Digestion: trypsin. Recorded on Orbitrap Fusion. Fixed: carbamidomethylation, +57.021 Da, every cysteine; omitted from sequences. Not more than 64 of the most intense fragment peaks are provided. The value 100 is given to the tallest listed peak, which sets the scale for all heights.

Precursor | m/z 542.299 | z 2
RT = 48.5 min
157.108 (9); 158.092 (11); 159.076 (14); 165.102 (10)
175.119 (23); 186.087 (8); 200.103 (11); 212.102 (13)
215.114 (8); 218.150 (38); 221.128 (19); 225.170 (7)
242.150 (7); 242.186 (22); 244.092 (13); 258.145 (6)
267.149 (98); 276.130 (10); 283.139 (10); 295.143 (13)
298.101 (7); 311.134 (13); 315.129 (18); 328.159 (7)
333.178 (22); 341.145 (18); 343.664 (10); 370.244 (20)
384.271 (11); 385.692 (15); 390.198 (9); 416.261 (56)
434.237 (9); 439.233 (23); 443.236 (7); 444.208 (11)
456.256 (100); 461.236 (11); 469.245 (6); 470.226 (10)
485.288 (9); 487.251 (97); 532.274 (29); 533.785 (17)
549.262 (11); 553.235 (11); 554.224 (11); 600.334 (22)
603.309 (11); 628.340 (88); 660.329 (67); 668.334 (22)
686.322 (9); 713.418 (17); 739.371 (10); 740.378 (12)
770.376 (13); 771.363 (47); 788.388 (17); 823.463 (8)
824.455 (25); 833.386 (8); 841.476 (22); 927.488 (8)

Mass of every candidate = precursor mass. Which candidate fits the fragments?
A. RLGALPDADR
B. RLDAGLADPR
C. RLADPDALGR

C
Tally of matched b and y ions: 2 for A, 4 for B and 7 for C.

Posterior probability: 99%
Annotated peaks:
m/z 175.119: y1
m/z 416.261: y4
m/z 628.340: y6
m/z 927.488: y9
m/z 456.256: b4
m/z 668.334: b6
m/z 739.371: b7
m/z 157.108: y1-H2O
m/z 158.092: y1-NH3
m/z 215.114: y2-NH3
m/z 439.233: b4-NH3
m/z 533.785: precursor-NH3(2+)
m/z 242.150: int ALG
Likely co-fragmented peptide: FFQGAAQDAK (2+, m/z 541.77): y2 218.150, b2 295.143, y3 333.178, y4 461.236, y5 532.274, y6 603.309, y7 660.329, y8 788.388